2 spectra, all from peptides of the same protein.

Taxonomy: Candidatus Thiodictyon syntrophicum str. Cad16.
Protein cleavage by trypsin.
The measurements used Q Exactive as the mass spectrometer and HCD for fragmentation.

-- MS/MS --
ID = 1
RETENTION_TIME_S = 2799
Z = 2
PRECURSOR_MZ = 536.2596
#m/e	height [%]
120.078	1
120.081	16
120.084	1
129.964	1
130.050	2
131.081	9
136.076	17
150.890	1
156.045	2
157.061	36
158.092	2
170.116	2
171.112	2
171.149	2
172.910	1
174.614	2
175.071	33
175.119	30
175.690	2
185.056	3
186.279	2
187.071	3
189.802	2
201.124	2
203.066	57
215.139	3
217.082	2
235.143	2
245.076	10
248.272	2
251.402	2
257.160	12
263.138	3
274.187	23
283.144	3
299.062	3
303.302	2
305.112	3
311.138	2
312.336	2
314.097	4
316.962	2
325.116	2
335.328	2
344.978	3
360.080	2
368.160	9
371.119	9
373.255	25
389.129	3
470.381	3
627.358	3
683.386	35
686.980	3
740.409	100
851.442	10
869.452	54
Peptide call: SDEGFYVVR
How sure: 99%
Fragment ions:
120.081: imm. F
136.076: imm. Y
158.092: y1-NH3
175.071: a2
175.119: y1
185.056: b2-H2O
187.071: internal-EG
203.066: b2
217.082: internal-DE-CO
235.143: internal-YV-CO
245.076: internal-DE
257.160: y2-NH3
263.138: internal-YV
274.187: y2
283.144: internal-FY-CO
311.138: internal-FY
314.097: b3-H2O
368.160: internal-GFY
371.119: b4-H2O
373.255: y3
389.129: b4
683.386: y5
740.409: y6
851.442: y7-H2O
869.452: y7

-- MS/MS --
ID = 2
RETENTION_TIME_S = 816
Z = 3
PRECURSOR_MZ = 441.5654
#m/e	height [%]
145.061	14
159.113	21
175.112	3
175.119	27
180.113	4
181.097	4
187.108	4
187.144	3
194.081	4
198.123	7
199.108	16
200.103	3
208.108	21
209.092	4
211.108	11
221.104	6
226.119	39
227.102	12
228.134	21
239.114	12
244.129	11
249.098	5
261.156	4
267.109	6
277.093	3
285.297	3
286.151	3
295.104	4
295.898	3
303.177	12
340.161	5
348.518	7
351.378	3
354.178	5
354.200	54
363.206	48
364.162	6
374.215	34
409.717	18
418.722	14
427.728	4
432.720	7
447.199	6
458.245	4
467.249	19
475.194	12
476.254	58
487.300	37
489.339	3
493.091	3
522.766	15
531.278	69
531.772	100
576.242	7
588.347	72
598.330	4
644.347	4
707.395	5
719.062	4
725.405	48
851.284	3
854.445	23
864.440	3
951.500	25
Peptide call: GSVQPEHTLAQR
How sure: 99%
Fragment ions:
145.061: b2
159.113: internal-SV-CO
175.119: y1
187.108: internal-SV
199.108: internal-PE-CO
200.103: internal-AQ
209.092: internal-PE-H2O
221.104: internal-HT-H2O
226.119: b3-H2O
227.102: internal-PE
228.134: internal-VQ
239.114: internal-HT
244.129: b3
249.098: internal-EH-H2O
267.109: internal-EH
286.151: y2-NH3
303.177: y2
354.178: b4-H2O
354.200: y6-H2O++
363.206: y6++
364.162: internal-PEH
374.215: y3
418.722: y7-H2O++
427.728: y7++
467.249: y8-H2O++
476.254: y8++
487.300: y4
531.278: y9-H2O++
531.772: y9-NH3++
588.347: y5
707.395: y6-H2O
725.405: y6
854.445: y7
951.500: y8

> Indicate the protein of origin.
Isocitrate lyase (THSYN_16275, A0A2K8UAA6).

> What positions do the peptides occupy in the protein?
GSVQPEHTLAQR (37-48), SDEGFYVVR (258-266).

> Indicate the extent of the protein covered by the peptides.
The peptides cover 21 of the 435 residues, i.e. 5%.